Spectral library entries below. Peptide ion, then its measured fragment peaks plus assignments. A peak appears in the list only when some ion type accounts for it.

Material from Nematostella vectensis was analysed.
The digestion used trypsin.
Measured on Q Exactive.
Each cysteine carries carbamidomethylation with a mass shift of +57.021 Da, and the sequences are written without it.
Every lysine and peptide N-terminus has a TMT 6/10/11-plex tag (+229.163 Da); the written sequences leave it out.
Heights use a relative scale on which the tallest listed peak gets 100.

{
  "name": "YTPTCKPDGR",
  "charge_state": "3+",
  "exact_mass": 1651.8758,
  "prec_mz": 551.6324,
  "ms2": [[112.087, 5, "Imm-R-NH3"], [133.043, 3, "Imm-C(cam)"], [136.075, 5, "Imm-Y"], [158.092, 6, "y1-NH3"], [175.118, 11, "y1"], [213.086, 3, "PD internal"], [215.113, 7, "y2-NH3"], [230.169, 46, "cleaved tag"], [232.139, 100, "y2"], [330.139, 2, "y3-NH3"], [365.237, 6, "a1"], [393.232, 12, "b1"], [427.192, 4, "y4-NH3"], [444.218, 6, "y4"], [466.285, 3, "a2"], [518.293, 1, "CK internal"], [692.379, 2, "b4"], [716.392, 2, "PTCK internal"], [801.474, 2, "y5"], [852.411, 2, "b5"], [928.471, 6, "PTCKPD internal"], [1159.605, 13, "y8"], [1181.670, 7, "a6"], [1209.666, 11, "b6"], [1260.650, 6, "y9"], [1421.743, 26, "b8"]]
}
Assignment confidence: confident

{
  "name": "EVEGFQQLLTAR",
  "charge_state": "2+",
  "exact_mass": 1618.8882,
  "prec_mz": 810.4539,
  "ms2": [[101.071, 24, "Imm-Q"], [102.055, 6, "Imm-E"], [112.087, 10, "Imm-R-NH3"], [120.081, 35, "Imm-F"], [158.092, 16, "y1-NH3"], [173.091, 9, "TA internal"], [175.118, 80, "y1"], [215.139, 6, "LT internal"], [229.129, 13, "y2-NH3"], [230.169, 100, "cleaved tag"], [246.155, 10, "y2"], [257.124, 13, "QQ internal"], [330.176, 11, "y3-NH3"], [331.216, 39, "a1"], [347.203, 14, "y3"], [359.211, 92, "b1"], [430.285, 17, "a2"], [458.279, 31, "b2"], [460.286, 9, "y4"], [559.326, 10, "a3"], [573.370, 8, "y5"], [587.321, 47, "b3"], [644.343, 35, "b4"], [701.430, 11, "y6"], [763.417, 10, "a5"], [791.410, 39, "b5"], [829.487, 9, "y7"], [919.469, 34, "b6"], [976.552, 8, "y8"], [1019.528, 7, "a7"], [1033.575, 55, "y9"], [1047.528, 43, "b7"], [1160.609, 24, "b8"], [1162.617, 44, "y10"], [1261.684, 60, "y11"], [1273.694, 14, "b9"]]
}
Assignment confidence: confident

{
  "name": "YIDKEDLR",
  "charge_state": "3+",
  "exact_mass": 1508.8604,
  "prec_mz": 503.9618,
  "ms2": [[102.055, 1, "Imm-E"], [112.087, 4, "Imm-R-NH3"], [136.075, 2, "Imm-Y"], [158.092, 6, "y1-NH3"], [175.118, 27, "y1"], [230.169, 18, "cleaved tag"], [270.191, 1, "y2-H2O"], [271.175, 7, "y2-NH3"], [288.202, 100, "y2"], [365.237, 3, "a1"], [393.232, 7, "b1"], [403.228, 2, "y3"], [506.316, 3, "b2"], [621.342, 11, "b3"], [717.359, 2, "DKED internal"], [889.528, 6, "y5"], [978.599, 4, "b4"], [1079.646, 3, "a5"], [1107.641, 6, "b5"], [1117.637, 3, "y7"], [1222.668, 81, "b6"]]
}
Assignment confidence: confident

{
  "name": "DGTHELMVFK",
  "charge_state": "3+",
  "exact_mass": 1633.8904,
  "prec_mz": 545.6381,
  "ms2": [[102.055, 11, "Imm-E"], [104.053, 4, "Imm-M"], [110.071, 54, "Imm-H"], [120.081, 4, "Imm-F"], [203.120, 3, "MV-CO internal"], [215.138, 4, "EL-CO internal"], [217.136, 2, "LM-CO internal"], [230.169, 19, "cleaved tag"], [231.115, 1, "MV internal"], [243.133, 3, "EL internal"], [245.131, 2, "LM internal"], [267.107, 2, "HE internal"], [345.197, 3, "b1"], [376.274, 24, "y1"], [402.218, 3, "b2"], [475.270, 5, "a3"], [485.254, 5, "b3-H2O"], [503.265, 28, "b3"], [523.342, 43, "y2"], [612.328, 49, "a4"], [622.311, 7, "b4-H2O"], [622.410, 23, "y3"], [640.323, 68, "b4"], [741.370, 20, "a5"], [751.355, 1, "b5-H2O"], [753.450, 17, "y4"], [769.365, 100, "b5"], [854.454, 8, "a6"], [864.439, 2, "b6-H2O"], [866.534, 6, "y5"], [882.449, 32, "b6"], [995.574, 1, "y6"], [1013.488, 3, "b7"]]
}
Assignment confidence: confident

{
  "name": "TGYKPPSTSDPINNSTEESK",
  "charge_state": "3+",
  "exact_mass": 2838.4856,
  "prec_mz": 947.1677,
  "ms2": [[183.149, 4, "PI-CO internal"], [211.143, 3, "PI internal"], [230.169, 43, "cleaved tag"], [303.222, 3, "a1"], [325.185, 4, "PIN internal"], [331.217, 8, "b1"], [376.275, 11, "y1"], [463.306, 17, "y2"], [503.309, 3, "b5^2"], [523.307, 3, "a3"], [551.303, 6, "b3"], [585.251, 7, "PPSTSD internal"], [592.349, 12, "y3"], [645.874, 5, "b8^2"], [703.381, 3, "y4-H2O"], [822.438, 12, "y5"], [880.562, 8, "a4"], [908.558, 37, "b4"], [908.995, 5, "b13^2"], [941.160, 4, "precursor-H2O^3"], [1023.512, 12, "y7"], [1120.530, 4, "y8-NH3"], [1137.557, 16, "y8"], [1189.691, 6, "b7"], [1330.669, 6, "y10-NH3"], [1347.689, 32, "y10"], [1377.771, 7, "b9"], [1474.789, 5, "b10-H2O"], [1492.799, 100, "b10"], [1589.861, 5, "b11"], [1674.938, 5, "a12"], [1702.938, 9, "b12"], [1931.939, 5, "y16"]]
}
Assignment confidence: confident